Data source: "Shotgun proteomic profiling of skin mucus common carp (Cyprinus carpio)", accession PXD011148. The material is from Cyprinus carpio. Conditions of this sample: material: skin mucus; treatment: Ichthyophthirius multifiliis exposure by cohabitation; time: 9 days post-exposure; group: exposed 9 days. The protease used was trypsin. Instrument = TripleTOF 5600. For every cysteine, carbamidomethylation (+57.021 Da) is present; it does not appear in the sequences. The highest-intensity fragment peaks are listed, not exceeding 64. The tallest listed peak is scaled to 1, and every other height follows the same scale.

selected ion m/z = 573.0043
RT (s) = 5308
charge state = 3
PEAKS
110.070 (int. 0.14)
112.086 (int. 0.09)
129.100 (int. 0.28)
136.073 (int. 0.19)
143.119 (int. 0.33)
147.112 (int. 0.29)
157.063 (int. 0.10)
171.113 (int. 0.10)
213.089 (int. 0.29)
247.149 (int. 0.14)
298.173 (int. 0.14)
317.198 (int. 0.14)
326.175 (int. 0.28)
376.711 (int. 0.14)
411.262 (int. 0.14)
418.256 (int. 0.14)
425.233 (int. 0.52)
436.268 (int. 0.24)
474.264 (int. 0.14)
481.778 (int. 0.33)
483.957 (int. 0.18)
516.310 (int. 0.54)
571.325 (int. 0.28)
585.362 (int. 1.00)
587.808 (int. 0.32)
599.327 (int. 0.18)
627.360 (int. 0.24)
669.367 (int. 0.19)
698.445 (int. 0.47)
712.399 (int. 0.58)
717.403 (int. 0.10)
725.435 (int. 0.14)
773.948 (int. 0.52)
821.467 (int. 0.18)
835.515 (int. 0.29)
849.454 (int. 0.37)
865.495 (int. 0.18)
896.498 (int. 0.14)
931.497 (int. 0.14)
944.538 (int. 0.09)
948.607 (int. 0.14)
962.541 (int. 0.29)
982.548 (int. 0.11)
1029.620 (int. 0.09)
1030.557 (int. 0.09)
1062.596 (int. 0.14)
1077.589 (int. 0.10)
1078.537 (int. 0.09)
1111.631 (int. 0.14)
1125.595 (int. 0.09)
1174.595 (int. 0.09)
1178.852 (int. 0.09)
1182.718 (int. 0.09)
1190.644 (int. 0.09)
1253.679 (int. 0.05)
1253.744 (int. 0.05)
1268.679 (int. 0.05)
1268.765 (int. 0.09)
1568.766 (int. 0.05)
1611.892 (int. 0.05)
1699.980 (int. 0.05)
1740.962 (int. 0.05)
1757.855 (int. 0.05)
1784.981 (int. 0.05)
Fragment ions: 110.070 -> imm. H; 143.119 -> a2; 147.112 -> y1; 171.113 -> b2; 418.256 -> y7++; 483.957 -> y13+++; 585.362 -> y5; 627.360 -> y11++; 698.445 -> y6; 725.435 -> y13++; 773.948 -> y14++; 835.515 -> y7; 1111.631 -> y9; 1253.744 -> y11
Matches:
1. GLPPVAAYLHIPDIIK: 0.99
PTMs: none; Molecular formula: C83H133N19O20; Calculated monoisotopic mass: 1715.9974 Da; Share of listed intensity explained: 32%; Bonds covered: 8 of 15; Residues whose order the peaks leave open: G1-L2, P4-V5, Y8-L9, P12-I15